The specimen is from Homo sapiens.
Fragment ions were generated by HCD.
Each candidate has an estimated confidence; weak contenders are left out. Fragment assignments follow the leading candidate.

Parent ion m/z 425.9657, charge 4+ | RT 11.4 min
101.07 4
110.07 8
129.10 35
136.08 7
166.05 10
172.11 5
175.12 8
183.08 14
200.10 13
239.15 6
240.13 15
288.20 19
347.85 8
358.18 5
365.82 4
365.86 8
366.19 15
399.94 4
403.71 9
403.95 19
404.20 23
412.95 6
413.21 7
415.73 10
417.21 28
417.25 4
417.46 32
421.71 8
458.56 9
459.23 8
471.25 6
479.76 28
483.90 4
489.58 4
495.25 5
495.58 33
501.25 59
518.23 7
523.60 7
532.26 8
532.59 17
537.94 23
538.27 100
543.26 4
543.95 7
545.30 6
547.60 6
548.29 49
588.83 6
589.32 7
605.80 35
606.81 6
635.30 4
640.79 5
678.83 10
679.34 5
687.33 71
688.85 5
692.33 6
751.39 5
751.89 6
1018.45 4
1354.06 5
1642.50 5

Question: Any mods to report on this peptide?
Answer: No reportable modification.

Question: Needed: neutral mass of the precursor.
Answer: 1699.834 Da, found by subtracting 1.00728 from the m/z and multiplying the difference by 4.

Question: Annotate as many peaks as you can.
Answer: y1 (175.12), y2 (288.20), y3 (417.25), y4 (545.30), y6 2+ (415.73), y7 2+ (479.76), y8 2+ (548.29), y8 3+ (365.86), y9 2+ (605.80), y9 3+ (404.20), y10 2+ (687.33), y10 3+ (458.56), y11 2+ (751.39), y11 3+ (501.25), y12 3+ (543.95), b2 (200.10), y7-NH3 2+ (471.25), b2-NH3 (183.08), a2 (172.11), p-NH3 4+ (421.71), imm. Q (101.07), imm. H (110.07), imm. Y (136.08), y11 2+ isotope (751.89)

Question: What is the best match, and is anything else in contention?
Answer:
- AQKYDHQREQELR | 99%

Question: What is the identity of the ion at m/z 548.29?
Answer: The peak at m/z 548.29 is the ion y8 2+, which here means the last 8 residues (HQREQELR), charge 2+.

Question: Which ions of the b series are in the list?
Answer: b2.